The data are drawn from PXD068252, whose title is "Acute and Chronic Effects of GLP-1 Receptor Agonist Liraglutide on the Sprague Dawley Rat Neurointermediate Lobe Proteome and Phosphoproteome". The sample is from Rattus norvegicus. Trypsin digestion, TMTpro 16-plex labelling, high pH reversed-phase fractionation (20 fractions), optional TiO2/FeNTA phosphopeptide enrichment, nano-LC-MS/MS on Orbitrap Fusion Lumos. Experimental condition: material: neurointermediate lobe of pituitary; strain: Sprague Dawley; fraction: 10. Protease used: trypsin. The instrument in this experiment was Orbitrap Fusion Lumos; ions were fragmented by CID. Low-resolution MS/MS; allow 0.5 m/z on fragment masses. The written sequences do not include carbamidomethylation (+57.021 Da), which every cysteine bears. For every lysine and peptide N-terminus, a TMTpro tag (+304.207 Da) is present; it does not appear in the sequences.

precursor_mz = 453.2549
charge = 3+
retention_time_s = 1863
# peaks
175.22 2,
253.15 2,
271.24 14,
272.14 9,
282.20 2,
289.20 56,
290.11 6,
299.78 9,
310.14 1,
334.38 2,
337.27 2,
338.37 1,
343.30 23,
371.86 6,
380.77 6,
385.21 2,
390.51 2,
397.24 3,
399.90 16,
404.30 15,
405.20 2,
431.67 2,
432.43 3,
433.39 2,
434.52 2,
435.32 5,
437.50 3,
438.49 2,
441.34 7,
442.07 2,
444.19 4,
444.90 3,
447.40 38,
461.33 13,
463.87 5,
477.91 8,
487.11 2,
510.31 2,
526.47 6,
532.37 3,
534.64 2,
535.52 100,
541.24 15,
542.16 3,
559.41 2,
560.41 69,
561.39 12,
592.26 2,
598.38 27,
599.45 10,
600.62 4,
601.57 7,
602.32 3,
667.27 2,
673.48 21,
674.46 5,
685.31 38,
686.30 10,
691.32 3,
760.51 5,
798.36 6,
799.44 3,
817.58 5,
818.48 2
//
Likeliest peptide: VGVLSGHDNR - very high
Modifications: only the fixed ones
Monoisotopic mass: 1356.7435 Da
Precursor error: -0.4 ppm
Explained intensity: 81%
Bond coverage: 7 of 9
Organism: Rattus norvegicus
Stretches of unproven order: V1-G2, H7-D8
Annotation: [(175.22, "y(1)"), (271.24, "y(4)++ or y(2)-H2O"), (289.20, "y(2)"), (299.78, "y(5)++"), (343.30, "y(6)++"), (380.77, "b(5)++"), (399.90, "y(7)++"), (404.30, "b(1) or y(3)"), (447.40, "p-H2O+++"), (461.33, "b(2)"), (532.37, "a(3)"), (535.52, "b(8)++"), (541.24, "y(4)"), (542.16, "y(4) isotope"), (560.41, "b(3)"), (561.39, "b(3) isotope"), (598.38, "y(5)"), (599.45, "y(5) isotope"), (673.48, "b(4)"), (674.46, "b(4) isotope"), (685.31, "y(6)"), (686.30, "y(6) isotope"), (760.51, "b(5)"), (798.36, "y(7)"), (799.44, "y(7) isotope"), (817.58, "b(6)"), (818.48, "b(6) isotope")]